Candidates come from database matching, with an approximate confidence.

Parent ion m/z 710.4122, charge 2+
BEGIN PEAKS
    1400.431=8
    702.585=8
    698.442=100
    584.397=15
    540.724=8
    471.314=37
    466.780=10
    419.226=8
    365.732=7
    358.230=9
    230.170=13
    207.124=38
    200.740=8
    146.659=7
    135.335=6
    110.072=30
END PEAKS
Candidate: [TMT6plex]-QLINPHVELQ
How sure: 98%
Next best: none close
Modifications: a TMT 6/10/11-plex tag on the N-terminus
Chemical formula: C61[13C]4H107N16[15N]O18
Calculated monoisotopic mass: 1418.8085 Da
Explained intensity: 69%
Cleavages seen: 5 of 9
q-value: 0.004
Protein's organism: Homo sapiens
Interpreted peaks: [(358.230, "b1"), (471.314, "b2"), (584.397, "b3"), (698.442, "b4"), (466.780, "b6^2"), (110.072, "imm(H)"), (230.170, "whole tag")]

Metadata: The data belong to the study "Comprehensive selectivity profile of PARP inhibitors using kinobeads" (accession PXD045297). Species sampled: Homo sapiens. Conditions of this sample: material: lysate mix of HEK293, K-562, HepG2 cells and placenta; method: kinobeads pull-down, TMT labelled. The digest was prepared with trypsin.